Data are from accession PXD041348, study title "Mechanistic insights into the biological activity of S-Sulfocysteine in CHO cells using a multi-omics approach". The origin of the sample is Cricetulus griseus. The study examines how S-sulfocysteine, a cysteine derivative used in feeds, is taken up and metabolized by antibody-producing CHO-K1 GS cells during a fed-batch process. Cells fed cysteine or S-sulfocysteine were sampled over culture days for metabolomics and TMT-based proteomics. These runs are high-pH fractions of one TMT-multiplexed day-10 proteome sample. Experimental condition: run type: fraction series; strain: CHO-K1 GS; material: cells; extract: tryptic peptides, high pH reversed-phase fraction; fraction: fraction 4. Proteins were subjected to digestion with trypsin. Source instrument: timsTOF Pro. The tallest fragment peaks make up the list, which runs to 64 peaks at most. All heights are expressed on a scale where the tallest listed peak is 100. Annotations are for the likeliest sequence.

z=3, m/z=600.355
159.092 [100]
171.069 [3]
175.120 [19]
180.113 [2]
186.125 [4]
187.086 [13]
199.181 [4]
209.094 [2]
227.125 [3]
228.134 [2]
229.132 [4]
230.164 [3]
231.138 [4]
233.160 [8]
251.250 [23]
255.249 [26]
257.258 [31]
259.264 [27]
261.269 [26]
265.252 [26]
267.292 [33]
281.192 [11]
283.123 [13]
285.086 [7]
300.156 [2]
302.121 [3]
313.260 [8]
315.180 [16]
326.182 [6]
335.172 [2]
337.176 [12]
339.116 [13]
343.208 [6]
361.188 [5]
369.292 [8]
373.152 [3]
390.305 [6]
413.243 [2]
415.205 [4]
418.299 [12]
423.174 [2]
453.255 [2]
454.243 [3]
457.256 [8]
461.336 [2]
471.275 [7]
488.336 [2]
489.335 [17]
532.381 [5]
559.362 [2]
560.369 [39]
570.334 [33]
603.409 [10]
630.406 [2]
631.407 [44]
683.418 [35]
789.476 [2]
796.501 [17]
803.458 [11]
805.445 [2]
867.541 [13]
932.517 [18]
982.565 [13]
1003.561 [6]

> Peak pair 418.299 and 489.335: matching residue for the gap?
The gap amounts to 71.036; the matching residue is alanine (A) at residue mass 71.037.

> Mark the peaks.
y1 175.12; y3 343.21; y5 570.33; y6 683.42; y7 796.50; y8 867.54; y9 982.57; b1 418.30; b2 489.34; b3 560.37; b4 631.41; b6 932.52; b7 1003.56; y2-17 229.13; y3-17 326.18; y4-18 453.26; y4-17 454.24; a1 390.31; a2 461.34; a3 532.38; internal VQ 228.13; internal DAL 300.16; internal AWD 373.15; immonium W 159.09

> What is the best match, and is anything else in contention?
(+304.21)-LAAAWDALIVQPAR
Confidence in the match: 99%
Runners-up: nothing close

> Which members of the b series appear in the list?
b1, b2, b3, b4, b6 and b7.

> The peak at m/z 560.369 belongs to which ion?
The ion at m/z 560.369 is b3, corresponding to the first 3 residues (LAA), charge 1+.

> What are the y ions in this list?
y1, y3, y5, y6, y7, y8 and y9.

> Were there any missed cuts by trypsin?
Count: 0.